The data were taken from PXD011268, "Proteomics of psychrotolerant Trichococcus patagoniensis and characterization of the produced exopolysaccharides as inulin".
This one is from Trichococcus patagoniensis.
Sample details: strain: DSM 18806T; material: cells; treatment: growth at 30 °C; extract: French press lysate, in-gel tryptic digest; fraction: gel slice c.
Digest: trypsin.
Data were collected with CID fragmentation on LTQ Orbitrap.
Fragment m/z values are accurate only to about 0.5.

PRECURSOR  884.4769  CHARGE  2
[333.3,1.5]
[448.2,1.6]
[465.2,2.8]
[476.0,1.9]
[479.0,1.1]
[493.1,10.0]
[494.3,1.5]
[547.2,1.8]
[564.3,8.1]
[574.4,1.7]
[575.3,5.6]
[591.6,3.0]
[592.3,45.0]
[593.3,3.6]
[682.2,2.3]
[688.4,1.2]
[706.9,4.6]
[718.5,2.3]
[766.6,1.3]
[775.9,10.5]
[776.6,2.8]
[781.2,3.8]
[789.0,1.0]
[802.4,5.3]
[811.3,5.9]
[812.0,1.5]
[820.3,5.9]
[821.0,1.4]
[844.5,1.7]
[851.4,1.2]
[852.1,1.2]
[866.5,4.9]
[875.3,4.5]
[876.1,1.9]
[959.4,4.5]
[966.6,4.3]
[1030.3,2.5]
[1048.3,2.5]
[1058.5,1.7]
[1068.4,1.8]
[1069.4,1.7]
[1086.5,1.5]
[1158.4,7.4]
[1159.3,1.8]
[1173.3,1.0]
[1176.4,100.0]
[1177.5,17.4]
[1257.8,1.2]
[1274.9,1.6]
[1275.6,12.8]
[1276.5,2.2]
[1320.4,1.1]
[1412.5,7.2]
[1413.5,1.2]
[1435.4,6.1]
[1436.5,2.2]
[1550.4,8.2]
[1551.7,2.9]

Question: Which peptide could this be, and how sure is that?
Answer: AGNIHVPIGKVSFDDAK (99%)

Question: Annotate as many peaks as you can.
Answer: 465.2 [a5], 493.1 [b5], 494.3 [b5 iso1], 564.3 [a6], 575.3 [b6-NH3], 592.3 [b6], 593.3 [b6 iso1], 682.2 [y6], 706.9 [y13 2+], 775.9 [b15 2+], 781.2 [y7], 802.4 [b8], 820.3 [y15 2+], 875.3 [prec-H2O 2+], 959.4 [a10], 966.6 [y9], 1086.5 [b11], 1158.4 [y11-H2O], 1159.3 [y11-H2O iso1], 1176.4 [y11], 1177.5 [y11 iso1], 1275.6 [y12], 1276.5 [y12 iso1], 1412.5 [y13], 1413.5 [y13 iso1], 1435.4 [b14], 1436.5 [b14 iso1], 1550.4 [b15]

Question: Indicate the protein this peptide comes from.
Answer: Large ribosomal subunit protein uL1 (rplA, A0A2T5IJB3), residues 168 to 184.